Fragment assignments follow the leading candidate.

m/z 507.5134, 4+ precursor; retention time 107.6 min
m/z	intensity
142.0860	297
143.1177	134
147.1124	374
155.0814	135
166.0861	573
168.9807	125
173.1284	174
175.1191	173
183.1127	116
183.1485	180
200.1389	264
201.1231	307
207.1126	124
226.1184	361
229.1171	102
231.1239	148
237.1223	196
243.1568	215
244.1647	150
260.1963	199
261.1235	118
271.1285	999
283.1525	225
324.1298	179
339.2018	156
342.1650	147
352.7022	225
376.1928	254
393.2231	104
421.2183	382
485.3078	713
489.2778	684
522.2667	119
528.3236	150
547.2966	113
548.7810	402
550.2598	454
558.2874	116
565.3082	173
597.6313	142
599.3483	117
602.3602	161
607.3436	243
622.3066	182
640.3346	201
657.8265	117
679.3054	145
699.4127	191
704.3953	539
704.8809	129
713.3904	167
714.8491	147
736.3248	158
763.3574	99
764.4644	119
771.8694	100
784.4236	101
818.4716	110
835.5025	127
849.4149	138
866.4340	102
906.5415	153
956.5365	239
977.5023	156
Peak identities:
y1	147.1124
y4++	243.1568
y2	260.1963
int(PQL)	339.2018
a3	393.2231
b3	421.2183
y4	485.3078
a4	522.2667
b9-H2O++	548.7810
b4	550.2598
y5	599.3483
b10++	622.3066
b11++	657.8265
b5	679.3054
y6	713.3904
b12++	714.8491
b6	736.3248
b13-NH3++	763.3574
b13++	771.8694
y7	784.4236
b7	849.4149
b8	977.5023
Possible sequences:
1. RTYEEGLKHEANNPQLK, very strong
PTMs: none; Chemical formula: C87H139N27O29; Precursor error: +0.6 ppm; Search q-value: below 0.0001; Observed mass: 2026.024 Da

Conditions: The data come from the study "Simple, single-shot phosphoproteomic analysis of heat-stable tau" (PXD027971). Organisms in this study: Macaca mulatta and Rattus norvegicus. Recorded for this sample: material: dorsolateral prefrontal cortex; time: 25.3 years of age; age group: aged; extract: heat-stable fraction, total lysate (unenriched). Protease: trypsin. Measured on Q Exactive.